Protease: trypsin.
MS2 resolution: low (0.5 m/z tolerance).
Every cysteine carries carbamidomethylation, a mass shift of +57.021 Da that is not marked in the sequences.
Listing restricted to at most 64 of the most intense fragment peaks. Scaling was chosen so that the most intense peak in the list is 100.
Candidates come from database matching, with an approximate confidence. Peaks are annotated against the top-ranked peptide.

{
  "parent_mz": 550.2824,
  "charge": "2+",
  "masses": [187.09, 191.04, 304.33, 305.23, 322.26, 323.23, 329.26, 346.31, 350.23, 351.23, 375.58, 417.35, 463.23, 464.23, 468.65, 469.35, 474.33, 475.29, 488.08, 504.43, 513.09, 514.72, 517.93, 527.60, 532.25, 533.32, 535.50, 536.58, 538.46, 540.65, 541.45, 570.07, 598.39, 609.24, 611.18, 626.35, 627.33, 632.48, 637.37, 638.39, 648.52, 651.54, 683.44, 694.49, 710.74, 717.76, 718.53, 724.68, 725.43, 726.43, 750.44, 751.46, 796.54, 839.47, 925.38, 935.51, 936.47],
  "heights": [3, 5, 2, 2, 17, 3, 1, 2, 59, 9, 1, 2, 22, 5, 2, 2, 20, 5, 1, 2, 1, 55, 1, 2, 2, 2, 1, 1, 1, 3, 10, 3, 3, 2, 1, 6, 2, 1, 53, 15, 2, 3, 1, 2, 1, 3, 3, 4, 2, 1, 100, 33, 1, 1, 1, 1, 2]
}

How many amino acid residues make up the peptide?
Peptide length = 8 residues.

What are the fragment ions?
304.33: y2+; 322.26: a2+; 350.23: b2+; 351.23: b2+ M+1; 463.23: b3+; 464.23: b3+ M+1; 474.33: y4+; 475.29: y4+ M+1; 541.45: parent-H2O++; 598.39: a4+; 626.35: b4+; 627.33: b4+ M+1; 637.37: y5+; 638.39: y5+ M+1; 750.44: y6+; 751.46: y6+ M+1; 936.47: y7+

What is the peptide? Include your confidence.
{"YWIYGLER": "99%"}

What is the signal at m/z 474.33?
What appears at m/z 474.33 is y4+, namely the last 4 residues (GLER), charge 1+.